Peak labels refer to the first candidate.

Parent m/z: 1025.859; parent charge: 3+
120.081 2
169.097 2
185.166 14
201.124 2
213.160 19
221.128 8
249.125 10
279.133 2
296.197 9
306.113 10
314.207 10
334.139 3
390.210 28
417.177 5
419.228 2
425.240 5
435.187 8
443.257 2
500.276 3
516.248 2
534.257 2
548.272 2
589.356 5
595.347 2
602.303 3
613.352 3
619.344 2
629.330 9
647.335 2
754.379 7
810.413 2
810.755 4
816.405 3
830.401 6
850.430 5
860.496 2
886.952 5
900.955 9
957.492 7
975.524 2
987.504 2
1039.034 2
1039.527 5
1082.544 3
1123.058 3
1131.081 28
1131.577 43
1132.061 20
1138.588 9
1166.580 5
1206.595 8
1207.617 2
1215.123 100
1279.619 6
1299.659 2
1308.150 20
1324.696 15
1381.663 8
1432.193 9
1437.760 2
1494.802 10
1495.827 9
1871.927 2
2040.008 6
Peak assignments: y4 390.210 | y10 987.504 | y16(2+) 850.430 | y17(2+) 900.955 | y18(2+) 957.492 | y19(2+) 1039.034 | y20(2+) 1082.544 | y21(2+) 1131.081 | y22(2+) 1166.580 | y23(2+) 1215.123 | y24(2+) 1279.619 | y25(2+) 1308.150 | y26(2+) 1381.663 | y27(2+) 1432.193 | b2 213.160 | b3 314.207 | b6 647.335 | y23-17(2+) 1206.595 | y25-17(2+) 1299.659 | b3-18 296.197 | b4-18 443.257 | b6-18 629.330 | a2 185.166 | a6 619.344 | PA internal 169.097 | VT internal 201.124 | TF-28 internal 221.128 | TF internal 249.125 | FGE internal 334.139 | TFGE internal 435.187 | PAPSY internal 516.248 | F immonium 120.081 | y19(2+) iso1 1039.527 | y21(2+) iso1 1131.577
ID: IVTFGEPAPSYLTGLNWLETAGRPDGSAR
Match confidence: 99%
Other candidates: n/a
Modifications: none; Chemical formula: C138H211N37O43; Calculated mass: 3074.5461 Da; Explained intensity: 72%; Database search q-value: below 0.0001; Protein: Transcriptional regulator, LysR family (BruAb1_1491, Q57C15); Residues: 192-220; Organism: Brucella abortus

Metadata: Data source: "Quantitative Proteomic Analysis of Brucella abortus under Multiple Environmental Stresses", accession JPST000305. The biological material was derived from Brucella abortus. Sample details: strain: 104-M; material: cells. Digestion enzyme: trypsin. Source instrument: Q Exactive.